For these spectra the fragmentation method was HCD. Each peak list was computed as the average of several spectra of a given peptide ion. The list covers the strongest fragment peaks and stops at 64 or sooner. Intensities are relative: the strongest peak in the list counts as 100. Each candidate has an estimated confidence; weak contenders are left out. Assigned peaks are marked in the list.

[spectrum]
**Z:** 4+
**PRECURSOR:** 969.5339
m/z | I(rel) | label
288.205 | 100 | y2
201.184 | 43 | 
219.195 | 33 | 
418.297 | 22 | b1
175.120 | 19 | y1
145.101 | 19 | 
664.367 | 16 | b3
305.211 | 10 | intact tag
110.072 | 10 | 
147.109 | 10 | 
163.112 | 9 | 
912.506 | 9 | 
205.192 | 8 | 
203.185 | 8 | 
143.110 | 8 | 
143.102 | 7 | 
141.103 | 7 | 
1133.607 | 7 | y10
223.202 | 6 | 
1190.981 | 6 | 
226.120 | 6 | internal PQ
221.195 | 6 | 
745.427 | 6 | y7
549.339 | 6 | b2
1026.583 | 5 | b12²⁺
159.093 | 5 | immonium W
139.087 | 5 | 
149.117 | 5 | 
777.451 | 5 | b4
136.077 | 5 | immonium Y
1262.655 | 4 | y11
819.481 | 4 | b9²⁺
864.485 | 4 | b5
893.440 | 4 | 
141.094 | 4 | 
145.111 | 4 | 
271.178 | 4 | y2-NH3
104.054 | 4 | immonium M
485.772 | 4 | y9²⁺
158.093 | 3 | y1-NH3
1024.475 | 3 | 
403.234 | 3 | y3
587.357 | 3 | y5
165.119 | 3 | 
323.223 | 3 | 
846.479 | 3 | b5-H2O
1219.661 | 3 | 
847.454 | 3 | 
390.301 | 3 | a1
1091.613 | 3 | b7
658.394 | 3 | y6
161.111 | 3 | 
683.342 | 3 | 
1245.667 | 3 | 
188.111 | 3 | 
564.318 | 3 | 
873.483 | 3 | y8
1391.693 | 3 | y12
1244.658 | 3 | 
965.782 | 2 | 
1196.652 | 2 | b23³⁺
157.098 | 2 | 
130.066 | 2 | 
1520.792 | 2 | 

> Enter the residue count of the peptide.
Number of residues: 25.

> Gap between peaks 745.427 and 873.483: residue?
A difference of 128.056 is observed; it matches glutamine (Q), residue mass 128.059.

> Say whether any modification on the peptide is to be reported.
Yes, list an iTRAQ 8-plex tag on the N-terminus, an iTRAQ 8-plex tag on K8 and an iTRAQ 8-plex tag on K13.

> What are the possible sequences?
(itraq8)-LMDLSINK(itraq8)NWIDK(itraq8)EEYPQSAAIDLR - almost certain

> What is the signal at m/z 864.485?
It is b5 at m/z 864.485: the first 5 residues (LMDLS), charge 1+.

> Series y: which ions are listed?
y1, y2, y3, y5, y6, y7, y8, y9, y10, y11 and y12.